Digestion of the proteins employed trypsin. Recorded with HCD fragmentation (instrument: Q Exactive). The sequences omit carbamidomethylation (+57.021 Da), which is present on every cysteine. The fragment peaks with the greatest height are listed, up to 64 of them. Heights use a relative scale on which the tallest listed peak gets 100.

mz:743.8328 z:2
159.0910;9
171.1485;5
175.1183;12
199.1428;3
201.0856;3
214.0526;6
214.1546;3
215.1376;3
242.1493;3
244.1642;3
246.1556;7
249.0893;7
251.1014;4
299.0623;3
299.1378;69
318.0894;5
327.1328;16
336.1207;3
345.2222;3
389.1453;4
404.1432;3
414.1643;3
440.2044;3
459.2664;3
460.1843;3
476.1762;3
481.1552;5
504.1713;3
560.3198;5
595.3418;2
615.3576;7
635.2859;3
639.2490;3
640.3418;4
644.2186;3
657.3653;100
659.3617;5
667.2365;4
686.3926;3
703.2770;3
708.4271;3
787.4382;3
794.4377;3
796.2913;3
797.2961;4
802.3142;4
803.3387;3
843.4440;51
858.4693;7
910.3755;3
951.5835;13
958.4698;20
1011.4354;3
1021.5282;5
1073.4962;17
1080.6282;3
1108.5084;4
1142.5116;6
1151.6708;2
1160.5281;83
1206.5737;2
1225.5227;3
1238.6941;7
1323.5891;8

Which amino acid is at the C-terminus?
R = arginine.

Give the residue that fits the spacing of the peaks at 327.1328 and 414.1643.
Here the gap is 87.0315, a match for serine (S) with its residue mass of 87.0320.

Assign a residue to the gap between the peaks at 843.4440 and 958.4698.
Delta = 115.0258; match: aspartate (D) (residue mass 115.0269).

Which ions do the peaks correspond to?
y1 at 175.1183 | y2 at 246.1556 | y3 at 345.2222 | y4 at 459.2664 | y6 at 657.3653 | y7 at 843.4440 | y8 at 958.4698 | y9 at 1073.4962 | y10 at 1160.5281 | y11 at 1323.5891 | b2 at 327.1328 | b3 at 414.1643 | b5 at 644.2186 | y6-NH3 at 640.3418 | y10-H2O at 1142.5116 | a2 at 299.1378 | internal-YS at 251.1014 | internal-SDD at 318.0894 | internal-YSDD at 481.1552 | internal-SDDW at 504.1713 | imm. W at 159.0910

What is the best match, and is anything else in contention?
1. YYSDDWPTNVAR | confident

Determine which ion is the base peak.
For m/z 657.3653, the assignment is y6: the last 6 residues (PTNVAR), charge 1+.

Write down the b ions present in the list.
b2, b3 and b5.